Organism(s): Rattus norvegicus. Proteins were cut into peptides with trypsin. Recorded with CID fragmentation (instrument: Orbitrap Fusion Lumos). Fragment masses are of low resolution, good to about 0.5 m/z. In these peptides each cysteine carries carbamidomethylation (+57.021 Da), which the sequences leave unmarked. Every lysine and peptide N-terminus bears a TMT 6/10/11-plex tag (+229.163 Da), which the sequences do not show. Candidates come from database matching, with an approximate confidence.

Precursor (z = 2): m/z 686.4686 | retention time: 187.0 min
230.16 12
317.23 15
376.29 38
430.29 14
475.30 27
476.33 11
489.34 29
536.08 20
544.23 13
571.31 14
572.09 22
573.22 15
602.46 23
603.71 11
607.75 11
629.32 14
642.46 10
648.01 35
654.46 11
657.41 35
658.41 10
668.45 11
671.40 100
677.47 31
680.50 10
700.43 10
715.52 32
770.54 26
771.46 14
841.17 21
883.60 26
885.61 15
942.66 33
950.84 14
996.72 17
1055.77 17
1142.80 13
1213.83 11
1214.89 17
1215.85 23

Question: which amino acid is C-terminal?
That is lysine (K).

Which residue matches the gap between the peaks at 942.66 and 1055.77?
Gap 113.11: leucine or isoleucine (L/I), residue mass 113.08.

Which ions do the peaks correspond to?
b1 = 317.23, y1 = 376.29, b2 = 430.29, y2 = 489.34, b4 = 544.23, y3 = 602.46, b5 = 657.41, b5 M+1 = 658.41, precursor-H2O^2 = 677.47, y4 = 715.52, b6 = 770.54, b6 M+1 = 771.46, b7 = 883.60, y6 = 885.61, y7 = 942.66, b8 = 996.72, y8 = 1055.77

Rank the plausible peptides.
  SIGGIIILK | firm

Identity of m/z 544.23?
The ion b4 accounts for m/z 544.23: the first 4 residues (SIGG), charge 1+.

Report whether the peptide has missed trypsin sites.
No missed cleavages.

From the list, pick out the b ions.
b1, b2, b4, b5, b6, b7 and b8.

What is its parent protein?
26S proteasome non-ATPase regulatory subunit 1 (Psmd1, O88761), residues 907 to 915.